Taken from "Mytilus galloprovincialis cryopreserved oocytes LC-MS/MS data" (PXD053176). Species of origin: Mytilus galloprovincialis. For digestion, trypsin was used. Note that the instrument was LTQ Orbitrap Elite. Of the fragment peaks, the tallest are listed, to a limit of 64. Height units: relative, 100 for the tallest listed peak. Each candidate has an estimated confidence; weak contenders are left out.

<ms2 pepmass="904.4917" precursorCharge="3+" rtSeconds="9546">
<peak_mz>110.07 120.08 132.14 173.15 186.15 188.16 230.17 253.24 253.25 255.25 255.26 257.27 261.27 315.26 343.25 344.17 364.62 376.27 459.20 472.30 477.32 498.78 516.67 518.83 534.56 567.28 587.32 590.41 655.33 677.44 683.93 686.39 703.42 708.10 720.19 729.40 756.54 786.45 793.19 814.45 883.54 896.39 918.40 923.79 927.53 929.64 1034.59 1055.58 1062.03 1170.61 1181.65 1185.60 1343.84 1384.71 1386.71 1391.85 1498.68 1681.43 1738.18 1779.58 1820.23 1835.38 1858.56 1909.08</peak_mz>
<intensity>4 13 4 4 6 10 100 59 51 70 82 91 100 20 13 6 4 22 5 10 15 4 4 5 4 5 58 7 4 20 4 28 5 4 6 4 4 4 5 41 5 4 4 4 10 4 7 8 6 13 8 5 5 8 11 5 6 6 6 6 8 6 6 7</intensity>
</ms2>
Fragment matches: 376.27 [y(1) +K[+229.1629]] | 477.32 [y(2) +T] | 590.41 [y(3) +I] | 677.44 [y(4) +S] | 1034.59 [y(7) +EEV] | 1181.65 [y(8) +F] | 343.25 [b(1) +[+229.1629]-I] | 472.30 [b(2) +E] | 587.32 [b(3) +D] | 686.39 [b(4) +V] | 814.45 [b(5) +Q] | 927.53 [b(6) +L] | 1055.58 [b(7) +Q] | 1170.61 [b(8) +D] | 315.26 [a(1)] | 786.45 [a(5)] | 120.08 [imm F] | 230.17 [tag ion]
Leading candidate: [+229.1629]-IEDVQLQDFGRFEEVSITK[+229.1629] [0.99]
Monoisotopic mass: 2710.4583 Da; Precursor error: -1.9 ppm; Explained intensity: 37%; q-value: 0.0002; Protein: Chaperonin GroEL (MGAL_10B065034, A0A8B6GSX9); Residues: 332-350; Species: Mytilus galloprovincialis; Measured neutral mass: 2710.453 Da; Order not fixed by the main ion series: F9-R11, E13-V15